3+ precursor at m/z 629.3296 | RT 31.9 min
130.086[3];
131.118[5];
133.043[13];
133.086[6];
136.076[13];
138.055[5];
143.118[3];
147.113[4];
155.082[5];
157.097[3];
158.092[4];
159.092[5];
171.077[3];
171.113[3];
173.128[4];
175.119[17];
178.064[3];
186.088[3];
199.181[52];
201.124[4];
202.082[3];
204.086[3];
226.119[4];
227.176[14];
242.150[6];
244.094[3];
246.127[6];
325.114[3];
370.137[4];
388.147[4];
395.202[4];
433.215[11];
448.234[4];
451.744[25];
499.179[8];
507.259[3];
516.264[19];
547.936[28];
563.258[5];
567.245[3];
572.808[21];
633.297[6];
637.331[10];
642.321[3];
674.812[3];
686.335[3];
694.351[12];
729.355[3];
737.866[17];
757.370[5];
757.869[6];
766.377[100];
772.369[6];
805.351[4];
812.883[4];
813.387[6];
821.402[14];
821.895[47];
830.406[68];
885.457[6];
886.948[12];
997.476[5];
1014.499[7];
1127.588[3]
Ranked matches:
- LLQGSNEIEIRAEGNSR [almost certain, 99%]
Formula: C77H132N26O29 | Calculated monoisotopic mass: 1884.9654 Da | Bonds covered: 13 of 16 | Protein: Collagen alpha-1(I) chain (COL1A1, P02452) | Residues whose order the peaks leave open: A12-E13, G14-S16
Interpreted peaks: 158.09 -> y(1)-NH3; 175.12 -> y(1); 186.09 -> int QG; 199.18 -> a(2); 202.08 -> int SN; 227.18 -> b(2); 242.15 -> int LQ; 244.09 -> int NE; 388.15 -> int GSNE; 395.20 -> y(7)²⁺; 433.22 -> y(4); 451.74 -> y(8)²⁺; 507.26 -> y(9)-H2O²⁺; 516.26 -> y(9)²⁺; 572.81 -> y(10)²⁺; 633.30 -> y(6); 637.33 -> y(11)²⁺; 694.35 -> y(12)²⁺; 729.36 -> y(13)-NH3²⁺; 737.87 -> y(13)²⁺; 757.37 -> y(14)-H2O²⁺; 757.87 -> y(14)-NH3²⁺; 766.38 -> y(14)²⁺; 772.37 -> y(7)-NH3; 821.40 -> y(15)-H2O²⁺; 821.90 -> y(15)-NH3²⁺; 830.41 -> y(15)²⁺; 885.46 -> y(8)-NH3; 886.95 -> y(16)²⁺; 1014.50 -> y(9)-NH3; 1127.59 -> y(10)-NH3

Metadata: Taxonomy: Homo sapiens. Sample conditions: strain: primary adipose-derived stem cells; medium: StemPro E8 serum- and albumin-free medium; time: 24 h preconditioning; method: nanoUPLC C18 reversed phase, Q Exactive Plus, positive mode, label-free. Ion dissociation was performed by HCD.